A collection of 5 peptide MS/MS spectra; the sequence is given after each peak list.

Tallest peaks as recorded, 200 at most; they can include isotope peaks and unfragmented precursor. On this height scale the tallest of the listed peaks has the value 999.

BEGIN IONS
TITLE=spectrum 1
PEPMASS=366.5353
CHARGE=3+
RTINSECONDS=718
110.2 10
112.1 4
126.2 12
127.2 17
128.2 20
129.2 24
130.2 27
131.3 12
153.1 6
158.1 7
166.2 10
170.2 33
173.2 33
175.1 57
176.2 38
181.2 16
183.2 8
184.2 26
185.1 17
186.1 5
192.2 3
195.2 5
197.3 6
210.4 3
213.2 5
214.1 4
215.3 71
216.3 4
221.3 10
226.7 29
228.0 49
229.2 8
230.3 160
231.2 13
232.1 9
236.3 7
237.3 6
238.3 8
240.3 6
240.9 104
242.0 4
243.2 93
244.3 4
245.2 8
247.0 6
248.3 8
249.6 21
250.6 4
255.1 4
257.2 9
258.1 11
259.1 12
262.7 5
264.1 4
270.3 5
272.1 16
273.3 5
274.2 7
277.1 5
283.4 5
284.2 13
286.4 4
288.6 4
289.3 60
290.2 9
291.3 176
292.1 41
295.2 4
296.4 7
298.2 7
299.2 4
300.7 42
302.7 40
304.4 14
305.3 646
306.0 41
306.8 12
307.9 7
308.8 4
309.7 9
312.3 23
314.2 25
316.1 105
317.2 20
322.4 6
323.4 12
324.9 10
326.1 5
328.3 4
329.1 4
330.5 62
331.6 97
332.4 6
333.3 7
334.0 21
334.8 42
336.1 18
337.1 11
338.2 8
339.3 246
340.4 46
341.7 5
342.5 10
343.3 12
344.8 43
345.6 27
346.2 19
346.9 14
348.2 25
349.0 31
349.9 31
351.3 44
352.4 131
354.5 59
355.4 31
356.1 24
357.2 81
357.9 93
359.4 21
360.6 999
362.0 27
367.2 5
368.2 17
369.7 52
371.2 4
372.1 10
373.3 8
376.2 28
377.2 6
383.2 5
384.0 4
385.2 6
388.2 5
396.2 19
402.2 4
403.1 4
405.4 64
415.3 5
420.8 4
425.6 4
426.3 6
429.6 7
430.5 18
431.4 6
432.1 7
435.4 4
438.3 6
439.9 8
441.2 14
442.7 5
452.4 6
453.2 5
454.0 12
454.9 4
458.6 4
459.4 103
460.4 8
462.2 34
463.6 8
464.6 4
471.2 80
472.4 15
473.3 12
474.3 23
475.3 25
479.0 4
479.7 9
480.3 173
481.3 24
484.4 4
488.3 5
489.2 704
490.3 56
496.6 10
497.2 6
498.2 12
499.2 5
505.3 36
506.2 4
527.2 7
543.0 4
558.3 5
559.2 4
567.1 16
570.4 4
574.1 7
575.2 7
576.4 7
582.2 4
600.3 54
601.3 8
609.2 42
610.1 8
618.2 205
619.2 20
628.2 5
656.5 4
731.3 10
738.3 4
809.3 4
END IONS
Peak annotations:
175.1	y1
289.3	y2
489.2	y4
618.2	y5
480.3	b2
240.9	b2(2+)
609.2	b3
305.3	b3(2+)
357.2	y6-H2O(2+)
339.3	a1
360.6	p-H2O(3+)
481.3	b2 M+1
490.3	y4 M+1
610.1	b3 M+1
619.2	y5 M+1
Best match: [TMT6plex]-HLEEANR - 0.99
Elemental formula: C43[13C]4H77N14[15N]O15
Monoisotopic mass: 1096.5828 Da
Cleavages seen: 4 of 6

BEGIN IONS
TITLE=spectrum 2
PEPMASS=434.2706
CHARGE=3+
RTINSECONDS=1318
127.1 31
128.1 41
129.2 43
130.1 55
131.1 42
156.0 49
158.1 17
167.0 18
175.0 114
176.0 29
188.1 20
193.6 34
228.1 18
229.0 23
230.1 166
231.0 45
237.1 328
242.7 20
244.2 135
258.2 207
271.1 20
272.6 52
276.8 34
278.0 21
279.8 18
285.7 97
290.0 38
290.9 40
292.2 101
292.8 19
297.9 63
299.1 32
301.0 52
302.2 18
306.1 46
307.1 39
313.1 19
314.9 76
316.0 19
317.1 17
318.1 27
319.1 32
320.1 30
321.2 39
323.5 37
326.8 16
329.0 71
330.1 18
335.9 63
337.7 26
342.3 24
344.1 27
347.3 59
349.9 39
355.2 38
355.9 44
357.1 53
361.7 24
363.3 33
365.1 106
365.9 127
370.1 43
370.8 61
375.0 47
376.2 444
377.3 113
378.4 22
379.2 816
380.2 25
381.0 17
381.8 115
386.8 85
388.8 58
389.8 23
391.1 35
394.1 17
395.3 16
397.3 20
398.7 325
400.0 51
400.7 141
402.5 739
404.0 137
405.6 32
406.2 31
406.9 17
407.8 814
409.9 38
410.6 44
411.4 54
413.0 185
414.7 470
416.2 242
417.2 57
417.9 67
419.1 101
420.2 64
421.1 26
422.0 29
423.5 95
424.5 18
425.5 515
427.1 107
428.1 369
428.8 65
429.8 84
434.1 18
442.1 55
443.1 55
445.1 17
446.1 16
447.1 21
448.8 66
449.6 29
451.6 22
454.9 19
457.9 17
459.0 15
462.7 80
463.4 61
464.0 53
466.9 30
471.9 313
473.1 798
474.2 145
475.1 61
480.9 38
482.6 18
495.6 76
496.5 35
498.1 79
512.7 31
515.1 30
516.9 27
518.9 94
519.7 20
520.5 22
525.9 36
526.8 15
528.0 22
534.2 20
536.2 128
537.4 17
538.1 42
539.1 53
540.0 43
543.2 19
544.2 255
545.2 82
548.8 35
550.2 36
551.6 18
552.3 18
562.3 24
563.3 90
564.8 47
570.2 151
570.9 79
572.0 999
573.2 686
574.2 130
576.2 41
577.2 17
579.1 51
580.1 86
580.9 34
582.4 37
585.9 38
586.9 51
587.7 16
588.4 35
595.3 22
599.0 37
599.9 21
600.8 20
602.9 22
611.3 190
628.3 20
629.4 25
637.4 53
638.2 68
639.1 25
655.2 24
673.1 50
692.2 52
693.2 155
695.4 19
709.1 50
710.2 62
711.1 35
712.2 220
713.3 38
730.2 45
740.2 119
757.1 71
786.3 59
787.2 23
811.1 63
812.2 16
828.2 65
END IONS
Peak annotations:
376.2	y1
473.1	y2
237.1	y2(2+)
544.2	y3
258.2	b2(2+)
628.3	b3
379.2	b4(2+)
414.7	b5(2+)
611.3	b3-NH3
428.1	p-H2O(3+)
377.3	y1 M+1
474.2	y2 M+1
545.2	y3 M+1
Best match: [TMT6plex]-REIEAPK[TMT6plex] - 0.90
Elemental formula: C52[13C]8H103N13[15N]2O16
Monoisotopic mass: 1299.7916 Da
Cleavages seen: 5 of 6

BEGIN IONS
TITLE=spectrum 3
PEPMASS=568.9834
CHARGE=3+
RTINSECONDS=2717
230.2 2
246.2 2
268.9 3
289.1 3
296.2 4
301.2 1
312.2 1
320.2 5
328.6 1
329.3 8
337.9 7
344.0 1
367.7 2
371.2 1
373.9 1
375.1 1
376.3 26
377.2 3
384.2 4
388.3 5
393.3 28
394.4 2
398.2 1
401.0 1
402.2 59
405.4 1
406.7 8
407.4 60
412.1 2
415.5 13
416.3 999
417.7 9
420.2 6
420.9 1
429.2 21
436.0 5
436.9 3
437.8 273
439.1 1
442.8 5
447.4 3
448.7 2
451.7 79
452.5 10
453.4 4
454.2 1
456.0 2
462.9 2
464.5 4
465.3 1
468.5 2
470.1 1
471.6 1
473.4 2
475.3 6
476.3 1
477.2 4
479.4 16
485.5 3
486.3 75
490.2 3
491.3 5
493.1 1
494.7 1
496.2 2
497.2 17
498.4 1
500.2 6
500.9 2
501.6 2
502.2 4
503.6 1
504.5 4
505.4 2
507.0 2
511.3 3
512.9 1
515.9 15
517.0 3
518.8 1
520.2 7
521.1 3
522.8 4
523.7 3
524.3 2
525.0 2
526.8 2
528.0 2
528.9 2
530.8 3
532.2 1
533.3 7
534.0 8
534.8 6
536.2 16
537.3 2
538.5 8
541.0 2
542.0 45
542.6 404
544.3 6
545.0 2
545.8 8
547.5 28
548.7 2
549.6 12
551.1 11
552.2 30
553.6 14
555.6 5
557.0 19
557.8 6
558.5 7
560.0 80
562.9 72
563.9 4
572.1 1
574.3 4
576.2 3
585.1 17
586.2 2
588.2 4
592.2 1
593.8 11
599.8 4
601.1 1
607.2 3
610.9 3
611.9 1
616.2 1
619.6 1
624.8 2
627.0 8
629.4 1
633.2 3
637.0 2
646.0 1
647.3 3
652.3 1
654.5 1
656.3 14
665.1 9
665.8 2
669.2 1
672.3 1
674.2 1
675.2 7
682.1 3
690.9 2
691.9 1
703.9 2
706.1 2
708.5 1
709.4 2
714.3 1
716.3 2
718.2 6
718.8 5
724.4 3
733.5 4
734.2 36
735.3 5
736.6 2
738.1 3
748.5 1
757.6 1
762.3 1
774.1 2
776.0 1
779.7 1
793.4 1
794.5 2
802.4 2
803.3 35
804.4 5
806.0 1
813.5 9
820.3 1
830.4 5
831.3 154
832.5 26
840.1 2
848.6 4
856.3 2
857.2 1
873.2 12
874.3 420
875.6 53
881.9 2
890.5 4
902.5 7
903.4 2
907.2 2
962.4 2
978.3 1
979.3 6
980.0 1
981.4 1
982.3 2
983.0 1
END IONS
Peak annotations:
376.3	y1
734.2	y4
831.3	y5
416.3	y5(2+)
451.7	y6(2+)
803.3	b6
402.2	b6(2+)
874.3	b7
437.8	b7(2+)
486.3	b8(2+)
393.3	b6-H2O(2+)
562.9	p-H2O(3+)
377.2	y1 M+1
735.3	y4 M+1
804.4	b6 M+1
832.5	y5 M+1
Best match: [TMT6plex]-VASSTQAPPTC[Carbamidomethyl]K[TMT6plex] - 0.99
Elemental formula: C67[13C]8H127N17[15N]2O23S
Monoisotopic mass: 1703.9282 Da
Cleavages seen: 4 of 11

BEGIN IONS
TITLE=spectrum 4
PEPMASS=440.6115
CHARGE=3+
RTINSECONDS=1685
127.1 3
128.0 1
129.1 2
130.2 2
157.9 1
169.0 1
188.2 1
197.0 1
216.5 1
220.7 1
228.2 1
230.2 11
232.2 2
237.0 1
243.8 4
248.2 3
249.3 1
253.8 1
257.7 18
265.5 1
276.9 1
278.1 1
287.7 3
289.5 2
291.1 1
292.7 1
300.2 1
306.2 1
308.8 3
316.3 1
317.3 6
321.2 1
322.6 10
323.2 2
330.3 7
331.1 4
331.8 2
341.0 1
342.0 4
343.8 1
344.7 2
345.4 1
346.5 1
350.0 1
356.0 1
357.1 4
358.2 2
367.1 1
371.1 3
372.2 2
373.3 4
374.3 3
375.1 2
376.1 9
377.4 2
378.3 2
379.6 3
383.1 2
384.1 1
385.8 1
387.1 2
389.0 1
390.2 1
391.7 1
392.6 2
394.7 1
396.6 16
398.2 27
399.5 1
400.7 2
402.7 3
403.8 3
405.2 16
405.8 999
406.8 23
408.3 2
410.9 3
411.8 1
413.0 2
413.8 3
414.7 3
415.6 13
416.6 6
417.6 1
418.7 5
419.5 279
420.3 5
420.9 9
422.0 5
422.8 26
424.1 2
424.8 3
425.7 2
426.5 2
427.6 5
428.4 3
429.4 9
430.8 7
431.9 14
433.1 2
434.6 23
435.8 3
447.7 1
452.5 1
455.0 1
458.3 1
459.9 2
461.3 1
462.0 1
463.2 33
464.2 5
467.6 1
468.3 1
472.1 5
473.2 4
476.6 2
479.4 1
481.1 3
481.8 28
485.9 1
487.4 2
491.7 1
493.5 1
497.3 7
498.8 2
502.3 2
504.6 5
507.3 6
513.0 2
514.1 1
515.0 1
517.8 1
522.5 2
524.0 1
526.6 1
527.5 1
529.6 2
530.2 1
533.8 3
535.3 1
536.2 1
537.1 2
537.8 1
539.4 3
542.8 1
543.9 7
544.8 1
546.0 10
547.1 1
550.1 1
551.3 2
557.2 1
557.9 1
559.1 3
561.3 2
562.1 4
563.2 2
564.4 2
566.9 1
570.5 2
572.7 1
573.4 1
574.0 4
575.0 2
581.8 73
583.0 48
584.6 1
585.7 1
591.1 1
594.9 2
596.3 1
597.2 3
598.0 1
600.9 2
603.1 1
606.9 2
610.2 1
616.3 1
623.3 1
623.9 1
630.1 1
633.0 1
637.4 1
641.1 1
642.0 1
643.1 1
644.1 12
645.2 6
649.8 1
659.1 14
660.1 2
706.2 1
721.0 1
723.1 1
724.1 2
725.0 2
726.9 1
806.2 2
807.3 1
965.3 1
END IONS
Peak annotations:
463.2	y2
481.8	y6(2+)
434.6	p-H2O(3+)
464.2	y2 M+1
Best match: [TMT6plex]-QRFPVSK[TMT6plex] - 0.90
Elemental formula: C55[13C]8H104N14[15N]2O14
Monoisotopic mass: 1318.8127 Da
Cleavages seen: 2 of 6

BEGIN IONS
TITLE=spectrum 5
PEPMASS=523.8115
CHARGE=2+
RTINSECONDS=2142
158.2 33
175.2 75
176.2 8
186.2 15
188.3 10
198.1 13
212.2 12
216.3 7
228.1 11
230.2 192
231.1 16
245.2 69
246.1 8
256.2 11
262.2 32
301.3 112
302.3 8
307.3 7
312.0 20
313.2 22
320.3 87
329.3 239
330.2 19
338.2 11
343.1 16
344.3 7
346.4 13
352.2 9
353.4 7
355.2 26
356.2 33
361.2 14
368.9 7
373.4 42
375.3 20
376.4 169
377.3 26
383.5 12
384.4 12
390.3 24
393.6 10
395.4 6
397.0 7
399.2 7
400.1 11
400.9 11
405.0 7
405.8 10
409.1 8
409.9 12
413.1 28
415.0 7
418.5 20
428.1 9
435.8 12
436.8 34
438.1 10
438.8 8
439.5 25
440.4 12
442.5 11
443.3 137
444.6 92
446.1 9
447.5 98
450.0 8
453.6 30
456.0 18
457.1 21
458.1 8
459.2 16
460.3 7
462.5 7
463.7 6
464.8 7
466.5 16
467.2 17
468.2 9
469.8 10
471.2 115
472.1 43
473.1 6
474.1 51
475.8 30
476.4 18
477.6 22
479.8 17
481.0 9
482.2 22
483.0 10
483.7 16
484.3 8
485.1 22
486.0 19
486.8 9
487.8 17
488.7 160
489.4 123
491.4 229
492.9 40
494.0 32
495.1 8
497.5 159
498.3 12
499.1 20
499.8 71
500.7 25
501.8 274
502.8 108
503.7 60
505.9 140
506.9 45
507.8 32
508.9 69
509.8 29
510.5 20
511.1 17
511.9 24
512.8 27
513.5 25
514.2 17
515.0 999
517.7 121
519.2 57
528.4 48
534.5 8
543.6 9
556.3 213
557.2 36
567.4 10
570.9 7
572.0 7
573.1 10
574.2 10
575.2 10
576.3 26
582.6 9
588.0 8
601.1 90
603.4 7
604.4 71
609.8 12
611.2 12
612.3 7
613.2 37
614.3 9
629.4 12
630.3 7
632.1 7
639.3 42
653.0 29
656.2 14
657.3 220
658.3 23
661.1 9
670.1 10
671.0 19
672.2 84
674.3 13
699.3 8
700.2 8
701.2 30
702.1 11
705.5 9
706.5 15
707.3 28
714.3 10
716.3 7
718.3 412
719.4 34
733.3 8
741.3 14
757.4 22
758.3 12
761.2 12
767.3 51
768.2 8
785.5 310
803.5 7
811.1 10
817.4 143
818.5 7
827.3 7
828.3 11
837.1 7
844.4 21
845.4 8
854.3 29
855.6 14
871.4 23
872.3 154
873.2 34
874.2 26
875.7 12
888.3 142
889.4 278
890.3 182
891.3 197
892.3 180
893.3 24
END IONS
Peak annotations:
175.2	y1
262.2	y2
390.3	y3
491.4	y4
604.4	y5
718.3	y6
329.3	b1
443.3	b2
556.3	b3
657.3	b4
785.5	b5
872.3	b6
639.3	b4-H2O
301.3	a1
528.4	a3
515.0	p-H2O(2+)
557.2	b3 M+1
658.3	b4 M+1
719.4	y6 M+1
873.2	b6 M+1
Best match: [TMT6plex]-VNITQSR - 0.99
Elemental formula: C41[13C]4H80N13[15N]O14
Monoisotopic mass: 1045.6083 Da
Cleavages seen: 6 of 6

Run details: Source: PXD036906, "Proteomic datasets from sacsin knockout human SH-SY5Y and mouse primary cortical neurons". The sample derives from Mus musculus. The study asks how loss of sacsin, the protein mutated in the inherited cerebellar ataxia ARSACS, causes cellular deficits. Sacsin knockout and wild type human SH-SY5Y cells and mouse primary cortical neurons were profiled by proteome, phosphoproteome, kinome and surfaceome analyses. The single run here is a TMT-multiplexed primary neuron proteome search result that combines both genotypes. Protease used: trypsin. Fragmentation used: CID. Fragment tolerance: 0.5 m/z.